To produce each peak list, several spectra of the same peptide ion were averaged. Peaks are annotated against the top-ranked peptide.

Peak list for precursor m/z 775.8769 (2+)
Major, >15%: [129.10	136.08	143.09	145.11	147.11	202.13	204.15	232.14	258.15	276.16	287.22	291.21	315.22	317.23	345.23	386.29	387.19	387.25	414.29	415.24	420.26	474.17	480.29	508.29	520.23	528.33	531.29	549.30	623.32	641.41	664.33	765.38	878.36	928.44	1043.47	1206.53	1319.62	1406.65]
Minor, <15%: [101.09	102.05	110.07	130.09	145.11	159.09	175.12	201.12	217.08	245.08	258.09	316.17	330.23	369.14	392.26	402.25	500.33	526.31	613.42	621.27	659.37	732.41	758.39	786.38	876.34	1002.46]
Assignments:
- 291.21: y1
- 420.26: y2
- 549.30: y3
- 664.33: y4
- 765.38: y5
- 928.44: y6
- 1043.47: y7
- 1206.53: y8
- 1319.62: y9
- 232.14: b1
- 345.23: b2
- 508.29: b3
- 623.32: b4
- 786.38: b5
- 1002.46: b7
- 402.25: y2-H2O
- 531.29: y3-H2O
- 204.15: a1
- 317.23: a2
- 480.29: a3
- 758.39: a5
- 217.08: TD internal
- 245.08: DE internal
- 102.05: Imm-E
- 136.08: Imm-Y
- 145.11: whole tag
Peptide call: [iTRAQ4plex]-SIYDYTDEEK[iTRAQ4plex], high
PTMs: an iTRAQ 4-plex tag on the N-terminus and an iTRAQ 4-plex tag on K10 | Formula: C63[13C]6H103N13[15N]2O25 | Matched intensity: 51% | Cleavages seen: 9 of 9 | From protein: Peptidyl-prolyl cis-trans isomerase FKBP35 (FKBP35, Q8I4V8) | Order not fixed by the main ion series: none

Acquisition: The sample originates from Plasmodium falciparum. Fragmentation by HCD.